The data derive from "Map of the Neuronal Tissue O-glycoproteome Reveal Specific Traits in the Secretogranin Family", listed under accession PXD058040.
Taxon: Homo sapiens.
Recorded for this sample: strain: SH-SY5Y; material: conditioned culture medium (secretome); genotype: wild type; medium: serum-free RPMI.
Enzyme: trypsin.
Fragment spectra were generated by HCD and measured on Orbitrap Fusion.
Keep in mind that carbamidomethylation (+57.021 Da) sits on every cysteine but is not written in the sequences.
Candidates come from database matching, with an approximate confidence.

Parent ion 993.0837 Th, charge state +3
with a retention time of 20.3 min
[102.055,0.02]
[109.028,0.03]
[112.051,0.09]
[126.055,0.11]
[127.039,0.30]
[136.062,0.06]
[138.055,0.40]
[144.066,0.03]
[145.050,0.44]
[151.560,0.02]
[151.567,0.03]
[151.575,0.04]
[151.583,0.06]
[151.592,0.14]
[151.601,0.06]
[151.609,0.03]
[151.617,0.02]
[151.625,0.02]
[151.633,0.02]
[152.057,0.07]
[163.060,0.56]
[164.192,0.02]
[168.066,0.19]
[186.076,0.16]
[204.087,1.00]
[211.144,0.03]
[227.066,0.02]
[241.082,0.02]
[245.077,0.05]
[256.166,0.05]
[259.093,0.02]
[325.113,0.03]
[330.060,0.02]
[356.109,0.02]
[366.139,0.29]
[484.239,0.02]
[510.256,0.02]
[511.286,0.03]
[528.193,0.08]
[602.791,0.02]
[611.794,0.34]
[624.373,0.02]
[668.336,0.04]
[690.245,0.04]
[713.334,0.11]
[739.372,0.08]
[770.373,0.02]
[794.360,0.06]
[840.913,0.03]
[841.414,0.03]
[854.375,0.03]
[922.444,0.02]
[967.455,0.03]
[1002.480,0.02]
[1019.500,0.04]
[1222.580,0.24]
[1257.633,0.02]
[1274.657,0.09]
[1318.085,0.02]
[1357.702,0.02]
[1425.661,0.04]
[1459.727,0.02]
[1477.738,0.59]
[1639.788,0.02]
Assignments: y9 at 922.444, y10 at 1019.500, y10^2 at 510.256, b3 at 256.166, b6 at 511.286, b7 at 624.373, y10-NH3 at 1002.480, ox HexNAc fragment at 138.055, ox HexNAc fragment at 144.066, ox HexNAc-2H2O at 168.066, ox HexNAc-H2O at 186.076, ox HexNAc at 204.087, ox HexHexNAc at 366.139, ox Hex2HexNAc at 528.193, Y1^2 at 739.372, Y2^2 at 840.913, Y0 at 1274.657, Y1 at 1477.738, int. IP at 211.144, int. PSALD at 484.239, Y2^2+i at 841.414
Candidates:
  AAIPSALDTN(+1702.58)SSK: probable
PTMs: an N-glycan of composition HexNAc2Hex8 on N10
Chemical formula: C117H197N17O71
Theoretical neutral mass: 2976.2327 Da
Matched intensity: 49%
Cleavages seen: 4 of 12
Protein: Galectin-3-binding protein (LGALS3BP, Q08380)
Measured neutral mass: 2976.229 Da